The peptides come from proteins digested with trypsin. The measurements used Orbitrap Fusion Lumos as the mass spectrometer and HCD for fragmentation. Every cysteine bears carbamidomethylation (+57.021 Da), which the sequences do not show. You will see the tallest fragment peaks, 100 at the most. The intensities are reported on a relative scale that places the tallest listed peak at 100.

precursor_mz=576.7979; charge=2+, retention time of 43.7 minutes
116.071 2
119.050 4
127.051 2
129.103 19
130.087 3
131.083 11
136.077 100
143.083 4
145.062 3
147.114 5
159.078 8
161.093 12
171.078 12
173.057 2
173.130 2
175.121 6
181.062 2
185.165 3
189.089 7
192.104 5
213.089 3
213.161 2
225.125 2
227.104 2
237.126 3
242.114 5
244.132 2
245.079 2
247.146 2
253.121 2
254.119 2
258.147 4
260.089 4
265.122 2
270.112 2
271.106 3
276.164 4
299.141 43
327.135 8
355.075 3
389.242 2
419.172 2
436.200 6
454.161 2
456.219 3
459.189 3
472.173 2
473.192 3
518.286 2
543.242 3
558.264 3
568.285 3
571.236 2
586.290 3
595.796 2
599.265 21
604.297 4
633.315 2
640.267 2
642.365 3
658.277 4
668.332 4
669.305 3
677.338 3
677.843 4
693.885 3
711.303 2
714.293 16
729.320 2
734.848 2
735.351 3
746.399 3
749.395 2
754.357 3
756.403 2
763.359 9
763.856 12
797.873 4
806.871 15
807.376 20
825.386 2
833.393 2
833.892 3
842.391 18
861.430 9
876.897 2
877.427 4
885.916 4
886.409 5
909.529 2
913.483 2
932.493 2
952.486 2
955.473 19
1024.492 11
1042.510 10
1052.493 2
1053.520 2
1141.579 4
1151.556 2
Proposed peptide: KYDLDEIEK [99%]
PTMs: none | Calculated monoisotopic mass: 1151.5710 Da | Intensity explained: 28% | Bond coverage: 8 of 8
Peak assignments: imm. Y 136.077; y1-H2O 129.103; y8 1024.492; y7 861.430; y1 147.114; b7 877.427; y2-H2O 258.147; y6 746.399; y1-NH3 130.087; precursor-NH3^2+ 568.285; DLDE internal 473.192; y3 389.242; y4 518.286; y5 633.315